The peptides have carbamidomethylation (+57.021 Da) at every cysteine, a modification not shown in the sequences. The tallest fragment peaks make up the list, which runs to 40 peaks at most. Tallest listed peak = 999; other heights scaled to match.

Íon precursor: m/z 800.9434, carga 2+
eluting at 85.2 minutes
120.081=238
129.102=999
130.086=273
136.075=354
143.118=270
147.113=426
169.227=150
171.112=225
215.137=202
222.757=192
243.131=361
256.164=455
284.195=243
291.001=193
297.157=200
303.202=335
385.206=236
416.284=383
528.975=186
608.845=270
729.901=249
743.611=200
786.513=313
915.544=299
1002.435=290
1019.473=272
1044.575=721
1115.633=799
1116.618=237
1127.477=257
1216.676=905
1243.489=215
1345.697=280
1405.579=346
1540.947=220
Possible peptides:
1) AALETAEEIEKLGVK [almost certain]
Molecular formula: C70H121N17O25
Matched intensity: 68%
Bond coverage: 10 of 14
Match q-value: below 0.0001
Protein's organism: Bacillus atrophaeus
Observed mass: 1599.872 Da
Residues whose order the peaks leave open: I9-K11, G13-V14
Fragment assignments:
120.081=238 [?]
129.102=999 [y1-H2O]
130.086=273 [y1-NH3]
136.075=354 [?]
143.118=270 [int. LG-CO]
147.113=426 [y1]
169.227=150 [?]
171.112=225 [int. LG]
215.137=202 [int. LE-CO]
222.757=192 [?]
243.131=361 [int. LE]
256.164=455 [b3]
284.195=243 [?]
291.001=193 [?]
297.157=200 [?]
303.202=335 [y3]
385.206=236 [b4]
416.284=383 [y4]
528.975=186 [?]
608.845=270 [y11 2+]
729.901=249 [y13 2+]
743.611=200 [?]
786.513=313 [y7]
915.544=299 [y8]
1002.435=290 [?]
1019.473=272 [?]
1044.575=721 [y9]
1115.633=799 [y10]
1116.618=237 [?]
1127.477=257 [?]
1216.676=905 [y11]
1243.489=215 [?]
1345.697=280 [y12]
1405.579=346 [?]
1540.947=220 [?]

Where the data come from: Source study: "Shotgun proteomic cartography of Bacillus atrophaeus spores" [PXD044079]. This sample is of Bacillus atrophaeus ATCC 9372 origin. Peptides were produced with trypsin as the protease. The instrument used was Q Exactive HF.